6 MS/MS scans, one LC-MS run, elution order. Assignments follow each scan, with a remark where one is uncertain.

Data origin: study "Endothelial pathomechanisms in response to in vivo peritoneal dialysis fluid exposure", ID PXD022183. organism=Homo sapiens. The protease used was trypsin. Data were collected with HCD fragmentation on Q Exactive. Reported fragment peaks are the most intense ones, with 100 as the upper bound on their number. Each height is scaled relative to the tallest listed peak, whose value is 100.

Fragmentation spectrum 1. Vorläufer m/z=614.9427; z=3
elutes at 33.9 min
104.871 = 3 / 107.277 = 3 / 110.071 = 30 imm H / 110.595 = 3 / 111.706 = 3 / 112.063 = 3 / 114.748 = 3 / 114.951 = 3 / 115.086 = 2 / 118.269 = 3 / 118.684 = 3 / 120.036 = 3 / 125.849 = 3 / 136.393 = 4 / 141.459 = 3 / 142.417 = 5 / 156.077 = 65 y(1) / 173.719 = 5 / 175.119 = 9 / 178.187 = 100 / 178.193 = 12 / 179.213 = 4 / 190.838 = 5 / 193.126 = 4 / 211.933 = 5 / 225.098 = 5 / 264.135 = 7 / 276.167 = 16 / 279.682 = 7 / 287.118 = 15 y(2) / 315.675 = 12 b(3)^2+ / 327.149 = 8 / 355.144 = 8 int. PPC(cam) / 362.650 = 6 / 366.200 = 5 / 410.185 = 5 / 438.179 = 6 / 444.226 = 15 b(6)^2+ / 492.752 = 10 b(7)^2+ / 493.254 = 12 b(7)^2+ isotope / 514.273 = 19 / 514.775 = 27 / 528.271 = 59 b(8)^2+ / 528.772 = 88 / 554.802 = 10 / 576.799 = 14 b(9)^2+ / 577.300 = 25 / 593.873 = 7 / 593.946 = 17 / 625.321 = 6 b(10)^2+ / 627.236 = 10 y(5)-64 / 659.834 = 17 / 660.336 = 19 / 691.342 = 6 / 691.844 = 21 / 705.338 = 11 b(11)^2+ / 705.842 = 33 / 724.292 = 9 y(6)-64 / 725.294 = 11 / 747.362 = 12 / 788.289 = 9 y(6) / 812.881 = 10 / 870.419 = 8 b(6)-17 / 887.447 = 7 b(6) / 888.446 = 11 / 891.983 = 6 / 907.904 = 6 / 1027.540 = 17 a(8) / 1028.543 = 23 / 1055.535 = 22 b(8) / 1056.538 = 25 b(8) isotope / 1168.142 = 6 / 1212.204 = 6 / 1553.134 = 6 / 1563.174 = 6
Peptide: (tmt)-ERDEAGPAPPC(cam)M(ox)MH [95%]
Elemental formula: C72[13C]4H120N21[15N]O25S3
Precursor mass error: +0.1 ppm
Intensity explained: 36%
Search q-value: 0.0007
Measured neutral mass: 1841.806 Da

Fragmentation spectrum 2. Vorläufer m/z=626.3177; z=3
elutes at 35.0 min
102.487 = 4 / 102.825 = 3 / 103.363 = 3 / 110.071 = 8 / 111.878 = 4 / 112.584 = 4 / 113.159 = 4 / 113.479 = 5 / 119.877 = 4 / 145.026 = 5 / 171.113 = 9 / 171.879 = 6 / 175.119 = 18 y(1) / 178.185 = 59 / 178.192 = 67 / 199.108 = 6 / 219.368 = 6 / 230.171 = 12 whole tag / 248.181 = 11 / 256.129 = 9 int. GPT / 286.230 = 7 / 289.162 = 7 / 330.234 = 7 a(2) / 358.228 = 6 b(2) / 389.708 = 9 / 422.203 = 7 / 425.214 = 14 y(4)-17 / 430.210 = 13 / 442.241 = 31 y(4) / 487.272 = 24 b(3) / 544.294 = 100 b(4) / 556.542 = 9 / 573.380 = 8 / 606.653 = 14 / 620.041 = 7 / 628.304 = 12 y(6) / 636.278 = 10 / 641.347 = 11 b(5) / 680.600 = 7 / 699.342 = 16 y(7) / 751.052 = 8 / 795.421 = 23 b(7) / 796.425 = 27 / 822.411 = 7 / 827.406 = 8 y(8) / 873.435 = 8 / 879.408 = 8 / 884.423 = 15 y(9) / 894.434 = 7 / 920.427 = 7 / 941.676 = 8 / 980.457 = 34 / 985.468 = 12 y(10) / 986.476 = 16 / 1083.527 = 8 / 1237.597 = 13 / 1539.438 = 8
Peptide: (tmt)-GAEGPPGPTGQAGEP(ox)GPR [70%]
Measured neutral mass: 1875.931 Da

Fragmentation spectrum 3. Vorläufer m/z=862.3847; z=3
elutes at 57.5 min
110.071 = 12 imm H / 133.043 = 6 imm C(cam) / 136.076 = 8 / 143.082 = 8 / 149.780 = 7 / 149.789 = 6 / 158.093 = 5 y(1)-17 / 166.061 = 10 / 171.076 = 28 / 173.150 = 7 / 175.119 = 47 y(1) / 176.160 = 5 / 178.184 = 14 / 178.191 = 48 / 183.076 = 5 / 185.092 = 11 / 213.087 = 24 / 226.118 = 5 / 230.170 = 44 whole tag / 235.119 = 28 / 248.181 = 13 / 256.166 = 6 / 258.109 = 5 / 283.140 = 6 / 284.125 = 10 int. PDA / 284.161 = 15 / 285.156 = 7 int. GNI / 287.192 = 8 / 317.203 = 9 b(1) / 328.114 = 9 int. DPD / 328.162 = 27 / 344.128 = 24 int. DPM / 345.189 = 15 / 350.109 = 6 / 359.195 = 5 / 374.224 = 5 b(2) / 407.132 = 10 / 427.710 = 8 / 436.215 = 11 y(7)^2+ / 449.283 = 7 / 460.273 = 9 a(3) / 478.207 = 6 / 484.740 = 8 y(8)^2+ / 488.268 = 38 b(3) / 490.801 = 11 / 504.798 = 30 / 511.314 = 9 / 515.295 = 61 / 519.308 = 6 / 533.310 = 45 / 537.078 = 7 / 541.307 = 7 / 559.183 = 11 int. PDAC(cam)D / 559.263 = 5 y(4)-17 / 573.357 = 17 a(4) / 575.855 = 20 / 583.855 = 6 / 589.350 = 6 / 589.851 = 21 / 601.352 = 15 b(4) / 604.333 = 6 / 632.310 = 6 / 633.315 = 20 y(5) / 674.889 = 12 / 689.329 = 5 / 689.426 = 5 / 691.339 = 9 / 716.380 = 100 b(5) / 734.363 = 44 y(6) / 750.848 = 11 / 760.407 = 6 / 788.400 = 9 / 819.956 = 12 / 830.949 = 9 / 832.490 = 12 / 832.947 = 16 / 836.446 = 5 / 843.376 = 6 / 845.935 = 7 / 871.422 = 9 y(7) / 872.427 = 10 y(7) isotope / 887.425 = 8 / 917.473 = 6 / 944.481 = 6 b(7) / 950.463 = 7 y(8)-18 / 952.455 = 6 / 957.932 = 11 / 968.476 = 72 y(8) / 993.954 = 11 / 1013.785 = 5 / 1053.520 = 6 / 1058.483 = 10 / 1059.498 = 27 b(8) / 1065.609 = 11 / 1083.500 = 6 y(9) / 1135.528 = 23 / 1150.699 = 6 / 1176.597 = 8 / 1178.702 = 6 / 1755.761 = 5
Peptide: (tmt)-SGNIDPMDPDAC(cam)DPHTGQC(cam)LR [99%]
Elemental formula: C101[13C]4H166N31[15N]O38S3
Precursor mass error: +0.6 ppm
Intensity explained: 42%
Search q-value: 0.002
Measured neutral mass: 2584.132 Da

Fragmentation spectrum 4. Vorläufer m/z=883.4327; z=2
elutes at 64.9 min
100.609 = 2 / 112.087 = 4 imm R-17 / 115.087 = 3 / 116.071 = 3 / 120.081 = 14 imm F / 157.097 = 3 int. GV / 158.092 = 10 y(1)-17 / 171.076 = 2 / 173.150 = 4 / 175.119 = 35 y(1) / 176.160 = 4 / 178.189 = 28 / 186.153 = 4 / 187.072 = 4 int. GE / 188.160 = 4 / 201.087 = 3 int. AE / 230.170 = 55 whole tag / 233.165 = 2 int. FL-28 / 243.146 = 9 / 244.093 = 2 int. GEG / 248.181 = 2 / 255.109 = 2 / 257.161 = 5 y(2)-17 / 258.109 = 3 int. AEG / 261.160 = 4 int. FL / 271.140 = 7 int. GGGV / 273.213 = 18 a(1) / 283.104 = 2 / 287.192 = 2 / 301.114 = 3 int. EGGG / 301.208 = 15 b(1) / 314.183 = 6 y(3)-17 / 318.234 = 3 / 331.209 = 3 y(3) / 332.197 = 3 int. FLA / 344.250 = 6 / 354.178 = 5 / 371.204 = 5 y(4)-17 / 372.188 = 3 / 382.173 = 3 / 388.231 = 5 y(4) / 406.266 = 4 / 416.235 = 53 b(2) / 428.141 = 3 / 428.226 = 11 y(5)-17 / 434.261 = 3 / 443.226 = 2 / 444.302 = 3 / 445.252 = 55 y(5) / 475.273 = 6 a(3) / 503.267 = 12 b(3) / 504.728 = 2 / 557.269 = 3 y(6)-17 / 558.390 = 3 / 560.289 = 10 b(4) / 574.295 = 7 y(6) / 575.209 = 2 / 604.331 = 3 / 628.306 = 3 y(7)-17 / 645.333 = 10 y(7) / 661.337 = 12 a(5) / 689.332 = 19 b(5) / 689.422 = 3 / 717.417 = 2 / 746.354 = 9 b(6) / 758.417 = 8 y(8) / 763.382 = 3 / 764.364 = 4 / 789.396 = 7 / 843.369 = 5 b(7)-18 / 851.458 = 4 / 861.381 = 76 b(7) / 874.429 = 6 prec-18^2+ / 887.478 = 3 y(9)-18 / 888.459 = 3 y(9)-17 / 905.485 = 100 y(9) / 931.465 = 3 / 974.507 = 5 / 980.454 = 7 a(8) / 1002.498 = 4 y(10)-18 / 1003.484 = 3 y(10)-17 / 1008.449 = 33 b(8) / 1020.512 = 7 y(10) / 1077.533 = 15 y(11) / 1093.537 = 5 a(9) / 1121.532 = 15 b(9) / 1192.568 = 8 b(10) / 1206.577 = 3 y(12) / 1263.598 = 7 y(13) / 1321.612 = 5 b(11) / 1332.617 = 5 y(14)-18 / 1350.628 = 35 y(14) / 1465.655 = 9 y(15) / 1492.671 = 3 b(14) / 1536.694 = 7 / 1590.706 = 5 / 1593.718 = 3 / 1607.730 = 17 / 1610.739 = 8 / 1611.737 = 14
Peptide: (tmt)-ADSGEGDFLAEGGGVR [99%]
Elemental formula: C71[13C]4H117N20[15N]O28
Precursor mass error: +1.5 ppm
Intensity explained: 79%
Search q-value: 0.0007
Measured neutral mass: 1764.851 Da

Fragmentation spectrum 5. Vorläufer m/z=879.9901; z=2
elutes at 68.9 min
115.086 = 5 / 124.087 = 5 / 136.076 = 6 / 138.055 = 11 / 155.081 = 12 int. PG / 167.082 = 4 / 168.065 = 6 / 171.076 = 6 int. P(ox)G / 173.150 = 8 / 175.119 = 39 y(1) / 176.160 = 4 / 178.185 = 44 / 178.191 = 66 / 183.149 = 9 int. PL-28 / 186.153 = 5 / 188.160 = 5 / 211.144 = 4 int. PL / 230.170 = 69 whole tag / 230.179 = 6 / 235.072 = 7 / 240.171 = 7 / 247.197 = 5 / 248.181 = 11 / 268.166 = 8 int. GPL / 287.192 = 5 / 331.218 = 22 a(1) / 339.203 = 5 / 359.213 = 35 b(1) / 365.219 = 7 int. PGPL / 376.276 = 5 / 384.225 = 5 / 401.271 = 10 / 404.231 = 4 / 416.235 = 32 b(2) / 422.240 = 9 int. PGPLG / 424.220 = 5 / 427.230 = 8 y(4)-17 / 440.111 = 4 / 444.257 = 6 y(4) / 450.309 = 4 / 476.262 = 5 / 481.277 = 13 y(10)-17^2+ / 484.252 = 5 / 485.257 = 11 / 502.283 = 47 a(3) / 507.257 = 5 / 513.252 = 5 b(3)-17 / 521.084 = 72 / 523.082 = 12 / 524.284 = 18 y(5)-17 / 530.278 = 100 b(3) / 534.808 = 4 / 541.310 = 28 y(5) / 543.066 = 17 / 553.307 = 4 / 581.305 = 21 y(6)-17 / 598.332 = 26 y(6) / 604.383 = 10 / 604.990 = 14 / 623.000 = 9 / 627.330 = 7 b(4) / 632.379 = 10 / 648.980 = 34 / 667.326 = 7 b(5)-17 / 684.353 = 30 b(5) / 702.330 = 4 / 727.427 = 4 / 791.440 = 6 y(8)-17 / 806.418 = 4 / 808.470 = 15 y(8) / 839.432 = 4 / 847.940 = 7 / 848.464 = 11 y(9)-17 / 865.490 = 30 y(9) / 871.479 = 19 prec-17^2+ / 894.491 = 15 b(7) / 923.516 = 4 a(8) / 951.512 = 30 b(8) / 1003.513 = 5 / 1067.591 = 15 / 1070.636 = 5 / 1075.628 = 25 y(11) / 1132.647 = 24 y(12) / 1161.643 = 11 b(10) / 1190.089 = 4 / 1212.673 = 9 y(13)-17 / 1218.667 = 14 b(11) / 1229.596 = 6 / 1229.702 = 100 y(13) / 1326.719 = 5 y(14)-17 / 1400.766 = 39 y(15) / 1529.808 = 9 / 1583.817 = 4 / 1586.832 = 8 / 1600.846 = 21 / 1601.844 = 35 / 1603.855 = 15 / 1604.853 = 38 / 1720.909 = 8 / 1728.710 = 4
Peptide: (tmt)-EGNPGPLGPIGPP(ox)GVR [70%]
Measured neutral mass: 1757.966 Da

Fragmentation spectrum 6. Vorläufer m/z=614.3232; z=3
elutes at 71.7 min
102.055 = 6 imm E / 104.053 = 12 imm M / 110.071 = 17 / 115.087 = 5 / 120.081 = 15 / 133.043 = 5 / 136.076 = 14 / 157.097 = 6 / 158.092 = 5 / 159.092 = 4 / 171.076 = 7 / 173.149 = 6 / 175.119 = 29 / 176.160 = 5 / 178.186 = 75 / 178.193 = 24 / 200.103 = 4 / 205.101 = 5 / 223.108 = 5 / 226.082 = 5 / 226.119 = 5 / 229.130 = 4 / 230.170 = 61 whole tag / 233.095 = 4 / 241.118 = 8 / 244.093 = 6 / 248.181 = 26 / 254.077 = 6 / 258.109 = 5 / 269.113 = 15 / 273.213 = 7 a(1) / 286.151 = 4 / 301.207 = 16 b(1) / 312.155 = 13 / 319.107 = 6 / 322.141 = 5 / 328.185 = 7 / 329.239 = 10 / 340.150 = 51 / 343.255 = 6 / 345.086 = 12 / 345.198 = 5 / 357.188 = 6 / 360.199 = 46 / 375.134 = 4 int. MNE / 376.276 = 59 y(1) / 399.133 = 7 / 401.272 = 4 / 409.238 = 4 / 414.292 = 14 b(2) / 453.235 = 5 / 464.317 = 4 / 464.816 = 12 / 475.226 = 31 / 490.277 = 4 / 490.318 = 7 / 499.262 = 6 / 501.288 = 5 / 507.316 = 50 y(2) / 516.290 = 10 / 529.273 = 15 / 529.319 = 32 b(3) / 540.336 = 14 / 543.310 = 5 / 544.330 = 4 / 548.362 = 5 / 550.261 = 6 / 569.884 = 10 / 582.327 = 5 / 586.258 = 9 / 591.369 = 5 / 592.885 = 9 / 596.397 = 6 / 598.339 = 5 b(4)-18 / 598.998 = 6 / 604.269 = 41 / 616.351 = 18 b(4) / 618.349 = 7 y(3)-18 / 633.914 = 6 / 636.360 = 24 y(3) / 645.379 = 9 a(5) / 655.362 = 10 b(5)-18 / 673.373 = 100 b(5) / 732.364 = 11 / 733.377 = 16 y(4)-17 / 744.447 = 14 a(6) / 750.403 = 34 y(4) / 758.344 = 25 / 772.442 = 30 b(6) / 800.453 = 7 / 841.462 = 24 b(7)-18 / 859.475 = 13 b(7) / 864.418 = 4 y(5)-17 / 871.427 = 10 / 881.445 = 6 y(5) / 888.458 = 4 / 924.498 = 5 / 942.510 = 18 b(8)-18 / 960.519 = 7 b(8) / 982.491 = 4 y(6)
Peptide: (tmt)-ALDSGVSTMNEMK(tmt) [99%]
Elemental formula: C71[13C]8H135N17[15N]2O26S2
Precursor mass error: +0.1 ppm
Intensity explained: 43%
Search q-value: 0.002
Measured neutral mass: 1839.948 Da